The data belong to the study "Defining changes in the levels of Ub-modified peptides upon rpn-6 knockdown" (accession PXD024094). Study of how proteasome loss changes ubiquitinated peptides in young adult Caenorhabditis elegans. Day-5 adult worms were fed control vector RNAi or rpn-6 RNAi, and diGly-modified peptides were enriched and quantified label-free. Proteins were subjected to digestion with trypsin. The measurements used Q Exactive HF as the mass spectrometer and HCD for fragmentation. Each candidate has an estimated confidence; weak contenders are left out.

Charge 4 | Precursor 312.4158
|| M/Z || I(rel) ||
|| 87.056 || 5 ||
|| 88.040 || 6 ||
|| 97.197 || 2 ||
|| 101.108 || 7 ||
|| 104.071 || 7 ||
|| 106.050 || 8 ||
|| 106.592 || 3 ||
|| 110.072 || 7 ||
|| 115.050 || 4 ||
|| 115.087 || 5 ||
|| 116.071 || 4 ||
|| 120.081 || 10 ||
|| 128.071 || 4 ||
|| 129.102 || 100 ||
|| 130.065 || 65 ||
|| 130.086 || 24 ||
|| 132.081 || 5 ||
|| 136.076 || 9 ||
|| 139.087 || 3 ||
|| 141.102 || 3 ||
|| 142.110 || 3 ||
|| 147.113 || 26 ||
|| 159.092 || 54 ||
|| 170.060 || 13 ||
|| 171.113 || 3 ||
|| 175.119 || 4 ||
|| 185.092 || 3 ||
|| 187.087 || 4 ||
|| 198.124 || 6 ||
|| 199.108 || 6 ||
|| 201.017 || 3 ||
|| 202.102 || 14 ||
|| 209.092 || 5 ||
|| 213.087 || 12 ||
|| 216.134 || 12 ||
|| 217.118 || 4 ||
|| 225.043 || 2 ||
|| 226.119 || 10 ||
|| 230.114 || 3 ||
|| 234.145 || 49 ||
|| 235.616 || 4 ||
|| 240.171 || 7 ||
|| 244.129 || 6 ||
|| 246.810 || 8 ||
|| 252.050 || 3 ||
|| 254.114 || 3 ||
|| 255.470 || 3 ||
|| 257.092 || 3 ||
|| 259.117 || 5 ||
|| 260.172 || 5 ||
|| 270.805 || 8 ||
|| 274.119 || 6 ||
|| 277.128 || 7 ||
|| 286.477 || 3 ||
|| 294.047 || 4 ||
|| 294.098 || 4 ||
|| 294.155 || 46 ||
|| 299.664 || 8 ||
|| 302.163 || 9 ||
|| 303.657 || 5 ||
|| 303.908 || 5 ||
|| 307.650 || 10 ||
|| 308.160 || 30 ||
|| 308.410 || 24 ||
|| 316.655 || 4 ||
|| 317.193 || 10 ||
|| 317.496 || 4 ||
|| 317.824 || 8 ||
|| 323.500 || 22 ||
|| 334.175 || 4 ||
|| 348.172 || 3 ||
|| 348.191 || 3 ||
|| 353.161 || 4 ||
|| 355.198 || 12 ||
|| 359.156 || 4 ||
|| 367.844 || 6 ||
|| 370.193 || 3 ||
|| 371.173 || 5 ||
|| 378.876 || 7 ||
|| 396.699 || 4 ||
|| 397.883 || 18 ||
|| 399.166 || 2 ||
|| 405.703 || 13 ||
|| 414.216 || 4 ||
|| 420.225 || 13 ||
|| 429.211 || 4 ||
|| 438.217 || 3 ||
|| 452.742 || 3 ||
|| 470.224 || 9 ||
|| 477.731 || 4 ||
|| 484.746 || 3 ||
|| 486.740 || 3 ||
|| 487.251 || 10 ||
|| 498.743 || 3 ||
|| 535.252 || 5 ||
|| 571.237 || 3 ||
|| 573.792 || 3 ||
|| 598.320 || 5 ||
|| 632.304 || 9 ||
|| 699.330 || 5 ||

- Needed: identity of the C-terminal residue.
  Lysine (K).

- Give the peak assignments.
  147.113 is y(1) | 234.145 is y(2) | 420.225 is y(3) | 535.252 is y(4) | 632.304 is y(5) | 316.655 is y(5) 2+ | 438.217 is y(7) 2+ | 129.102 is b(2) 2+ | 487.251 is b(4) | 244.129 is b(4) 2+ | 414.216 is b(7) 2+ | 130.086 is y(1)-NH3 | 216.134 is y(2)-H2O | 217.118 is y(2)-NH3 | 202.102 is y(3)-NH3 2+ | 307.650 is y(5)-H2O 2+ | 429.211 is y(7)-H2O 2+ | 240.171 is b(2)-NH3 | 355.198 is b(3)-NH3 | 470.224 is b(4)-NH3 | 235.616 is b(4)-NH3 2+ | 598.320 is b(5)-NH3 | 299.664 is b(5)-NH3 2+ | 348.191 is b(6)-NH3 2+ | 405.703 is b(7)-NH3 2+ | 498.743 is b(8)-NH3 2+ | 101.108 is a(1) | 308.160 is precursor-NH3 4+ | 185.092 is int(PD-CO) | 213.087 is int(PD) | 274.119 is int(WS) | 359.156 is int(KDD) | 399.166 is int(PDW) | 88.040 is imm D | 159.092 is imm W | 308.410 is precursor-NH3 4+ M+1

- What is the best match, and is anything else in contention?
  KKDDKPDWSK
Posterior probability: 0.99

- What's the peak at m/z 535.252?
  The ion at m/z 535.252 is y(4), corresponding to the last 4 residues (DWSK), charge 1+.

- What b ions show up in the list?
  b2, b4 and b7.